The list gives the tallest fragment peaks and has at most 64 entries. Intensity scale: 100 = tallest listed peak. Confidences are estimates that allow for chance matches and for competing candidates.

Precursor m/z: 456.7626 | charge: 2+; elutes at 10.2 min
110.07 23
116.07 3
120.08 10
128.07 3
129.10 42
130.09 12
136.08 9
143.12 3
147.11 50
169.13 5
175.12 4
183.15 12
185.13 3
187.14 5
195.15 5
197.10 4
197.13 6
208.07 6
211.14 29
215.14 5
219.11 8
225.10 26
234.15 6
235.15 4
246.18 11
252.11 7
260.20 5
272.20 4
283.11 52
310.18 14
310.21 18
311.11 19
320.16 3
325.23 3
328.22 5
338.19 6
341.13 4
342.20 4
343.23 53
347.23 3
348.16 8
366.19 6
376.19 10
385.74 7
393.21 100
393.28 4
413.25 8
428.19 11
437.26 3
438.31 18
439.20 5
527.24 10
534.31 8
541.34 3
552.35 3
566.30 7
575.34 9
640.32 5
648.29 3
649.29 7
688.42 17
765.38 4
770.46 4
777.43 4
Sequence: SHIVEISK (0.99)
Theoretical neutral mass: 911.5076 Da
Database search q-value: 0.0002
Observed mass: 911.511 Da
Labelled peaks: Imm-H (110.07), y1-18 (129.10), y1-17 (130.09), y1 (147.11), a2 (197.10), b2 (225.10), y2 (234.15), b3 (338.19), internal-IVE (342.20), y3 (347.23), y7^2 (413.25), b4 (437.26), b5 (566.30), y5 (575.34), y6 (688.42)

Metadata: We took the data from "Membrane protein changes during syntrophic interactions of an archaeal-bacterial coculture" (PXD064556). Species listed for the study: Nitratidesulfovibrio vulgaris str. Hildenborough and Methanococcus maripaludis S2. Sample conditions: treatment: monoculture; material: whole cells; medium: CCMA medium, anaerobic, 37 °C; time: stationary phase. The digestion used trypsin. Fragment spectra were generated by HCD and measured on Orbitrap Exploris 480.